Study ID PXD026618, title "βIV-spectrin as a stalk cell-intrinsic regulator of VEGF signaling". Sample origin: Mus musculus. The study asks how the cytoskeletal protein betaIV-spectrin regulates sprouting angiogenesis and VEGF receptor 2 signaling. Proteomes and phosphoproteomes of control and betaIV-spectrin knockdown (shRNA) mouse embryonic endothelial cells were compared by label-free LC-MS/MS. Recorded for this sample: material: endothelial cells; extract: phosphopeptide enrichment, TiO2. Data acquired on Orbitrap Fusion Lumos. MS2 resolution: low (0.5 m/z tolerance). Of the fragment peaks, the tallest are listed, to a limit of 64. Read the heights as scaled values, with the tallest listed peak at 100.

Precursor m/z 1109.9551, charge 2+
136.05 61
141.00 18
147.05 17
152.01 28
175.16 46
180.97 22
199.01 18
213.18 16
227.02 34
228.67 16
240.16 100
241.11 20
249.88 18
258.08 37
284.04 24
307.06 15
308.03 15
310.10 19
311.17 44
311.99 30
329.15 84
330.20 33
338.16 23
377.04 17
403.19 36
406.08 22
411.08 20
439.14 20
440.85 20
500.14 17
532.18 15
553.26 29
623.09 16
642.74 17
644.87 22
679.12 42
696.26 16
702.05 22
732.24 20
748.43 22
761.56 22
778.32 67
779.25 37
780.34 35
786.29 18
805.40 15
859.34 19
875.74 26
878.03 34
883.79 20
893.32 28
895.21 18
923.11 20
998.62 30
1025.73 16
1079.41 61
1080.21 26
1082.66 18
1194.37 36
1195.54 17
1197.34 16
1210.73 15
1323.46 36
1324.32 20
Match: GTVAVGDS(+79.97)EEDGEDVFEVER
Reliability: high, 99%
Also possible: none close
Molecular formula: C88H136N23O42P | Explained intensity: 38% | Bonds covered: 12 of 19 | Protein's organism: Mus musculus | Precursor neutral mass: 2217.896 Da
Identified fragments: 175.16 (y1 +R) | 403.19 (y3 +VE) | 532.18 (y4 +E) | 679.12 (y5 +F) | 778.32 (y6 +V) | 893.32 (y7 +D) | 1079.41 (y9 +GE) | 1194.37 (y10 +D) | 1323.46 (y11 +E) | 258.08 (b3 +GTV) | 329.15 (b4 +A) | 1197.34 (b12) | 141.00 (b2-H2O) | 311.17 (b4-H2O) | 779.25 (y6+i) | 1080.21 (y9+i) | 1195.54 (y10+i) | 1324.32 (y11+i)